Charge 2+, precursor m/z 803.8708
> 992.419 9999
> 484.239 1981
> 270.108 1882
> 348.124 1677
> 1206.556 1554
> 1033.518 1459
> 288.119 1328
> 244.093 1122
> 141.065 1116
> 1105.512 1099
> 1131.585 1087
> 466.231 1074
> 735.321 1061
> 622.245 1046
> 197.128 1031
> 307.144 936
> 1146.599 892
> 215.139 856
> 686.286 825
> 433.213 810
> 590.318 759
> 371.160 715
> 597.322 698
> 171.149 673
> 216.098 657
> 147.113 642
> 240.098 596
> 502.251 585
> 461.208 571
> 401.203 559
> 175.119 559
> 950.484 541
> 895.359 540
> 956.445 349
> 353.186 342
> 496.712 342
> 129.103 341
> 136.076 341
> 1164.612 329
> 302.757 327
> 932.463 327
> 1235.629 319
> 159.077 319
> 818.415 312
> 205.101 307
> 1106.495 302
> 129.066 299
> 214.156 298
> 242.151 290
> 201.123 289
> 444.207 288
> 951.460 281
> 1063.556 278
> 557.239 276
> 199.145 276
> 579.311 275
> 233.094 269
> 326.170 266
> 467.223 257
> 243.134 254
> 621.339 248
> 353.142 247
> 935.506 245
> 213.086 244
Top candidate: GTEITIPC[+57.0215]LGEEC[+57.0215]K 90%
Chemical formula: C66H111N17O25S2 | Theoretical neutral mass: 1605.7378 Da | Share of listed intensity explained: 56% | Organism: Drosophila melanogaster | Precursor neutral mass: 1605.727 Da
Marked peaks: 129.103 y_1-H2O | 141.065 b_2-H2O | 147.113 y_1 | 159.077 b_2 | 197.128 internal-IT-H2O | 215.139 internal-IT | 243.134 internal-EI | 270.108 b_3-H2O | 288.119 b_3 | 307.144 y_2 | 401.203 b_4 | 484.239 b_5-H2O | 496.712 y_8(2+) | 502.251 b_5 | 557.239 internal-PC[+57.0215]LGE | 597.322 b_6-H2O | 622.245 y_5 | 686.286 internal-PC[+57.0215]LGEE | 895.359 y_7 | 992.419 y_8 | 1105.512 y_9 | 1206.556 y_10
Apparently also in the isolation window: MTDIITNEVSGADLK, charge 2, m/z 803.90; its peaks: 233.094 b_2 | 348.124 b_3 | 461.208 b_4 | 590.318 y_6 | 932.463 y_9 | 1033.518 y_10 | 1146.599 y_11

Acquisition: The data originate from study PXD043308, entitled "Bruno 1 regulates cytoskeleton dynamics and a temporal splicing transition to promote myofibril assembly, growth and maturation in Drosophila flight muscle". Sampled organism(s): Drosophila melanogaster. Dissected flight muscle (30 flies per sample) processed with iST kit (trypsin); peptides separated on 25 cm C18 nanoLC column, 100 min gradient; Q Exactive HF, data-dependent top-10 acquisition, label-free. Conditions of this sample: material: flight muscle. Proteins were proteolysed with trypsin. Instrument: Q Exactive HF; fragmentation: HCD.